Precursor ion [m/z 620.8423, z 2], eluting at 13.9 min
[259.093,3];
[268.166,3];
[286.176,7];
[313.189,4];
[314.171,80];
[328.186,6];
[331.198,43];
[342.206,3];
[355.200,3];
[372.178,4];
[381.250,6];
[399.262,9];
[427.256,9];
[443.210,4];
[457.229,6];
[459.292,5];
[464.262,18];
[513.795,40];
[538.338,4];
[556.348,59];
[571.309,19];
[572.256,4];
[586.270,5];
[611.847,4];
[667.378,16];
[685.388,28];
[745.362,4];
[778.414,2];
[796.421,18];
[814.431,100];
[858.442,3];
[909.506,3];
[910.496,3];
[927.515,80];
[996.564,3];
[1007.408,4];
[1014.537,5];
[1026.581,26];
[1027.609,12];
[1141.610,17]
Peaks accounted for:
* 331.198 = y3 +PSK
* 459.292 = y4 +K
* 556.348 = y5 +P
* 685.388 = y6 +E
* 814.431 = y7 +E
* 927.515 = y8 +I
* 464.262 = y8^2
* 1026.581 = y9 +V
* 513.795 = y9^2
* 1141.610 = y10 +D
* 571.309 = y10^2
* 314.171 = b3 +VDV
* 427.256 = b4 +I
* 910.496 = b8
* 313.189 = y3-H2O
* 538.338 = y5-H2O
* 667.378 = y6-H2O
* 796.421 = y7-H2O
* 909.506 = y8-H2O
* 286.176 = a3
* 399.262 = a4
* 259.093 = int. EE
* 328.186 = int. DVI
* 355.200 = int. EPK
* 372.178 = int. IEE
* 457.229 = int. DVIE
Ranked matches:
* VDVIEEPKPSK, probability 0.99
Chemical formula: C55H93N13O19; Theoretical neutral mass: 1239.6711 Da; Share of listed intensity explained: 91%; Organism: Myxococcus xanthus; Observed mass: 1239.670 Da

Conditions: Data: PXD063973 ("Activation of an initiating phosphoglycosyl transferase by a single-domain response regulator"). The sample is from Myxococcus xanthus DK 1622. Sample details: strain: DK1622 background; material: cells. Proteins were cut into peptides with trypsin. Precursors were fragmented using HCD; instrument: Orbitrap Exploris 480.